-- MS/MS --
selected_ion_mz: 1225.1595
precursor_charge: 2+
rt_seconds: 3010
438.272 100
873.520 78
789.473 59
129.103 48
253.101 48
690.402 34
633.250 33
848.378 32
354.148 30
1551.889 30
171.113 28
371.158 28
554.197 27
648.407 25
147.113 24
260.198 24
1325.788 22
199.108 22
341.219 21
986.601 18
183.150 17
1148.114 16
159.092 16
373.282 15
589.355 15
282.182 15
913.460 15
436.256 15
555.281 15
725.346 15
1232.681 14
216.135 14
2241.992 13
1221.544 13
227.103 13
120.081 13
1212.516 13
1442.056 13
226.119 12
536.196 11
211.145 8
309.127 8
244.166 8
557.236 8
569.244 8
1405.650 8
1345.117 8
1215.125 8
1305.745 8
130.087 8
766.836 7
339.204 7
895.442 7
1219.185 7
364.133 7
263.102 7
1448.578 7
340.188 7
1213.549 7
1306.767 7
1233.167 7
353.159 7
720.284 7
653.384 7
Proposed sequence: (ac)-IPLATGDTSPEPELLPGAPLPPPK - high
Precursor mass error: -4.4 ppm
Backbone bonds with an ion: 9 of 23
Protein: Eukaryotic translation initiation factor 3 subunit G (EIF3G, O75821)
Protein's organism: Homo sapiens
Measured neutral mass: 2448.304 Da
Order not fixed by the main ion series: I1-S9, P10-E11, P12-L14, P16-A18, P19-L20
Assigned peaks:
438.27  y4
873.52  y9
129.10  y1-18
1551.89  y15
648.41  y6
147.11  y1
1325.79  y13
341.22  y3
986.60  y10
282.18  int(PLA)
436.26  int(PGAPL)
555.28  int(PLATGD)
226.12  int(PGA)
244.17  y2
130.09  y1-17
339.20  int(LPGA)
340.19  int(PEL)

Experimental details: The specimen is from Homo sapiens. Which fragmentation method? HCD.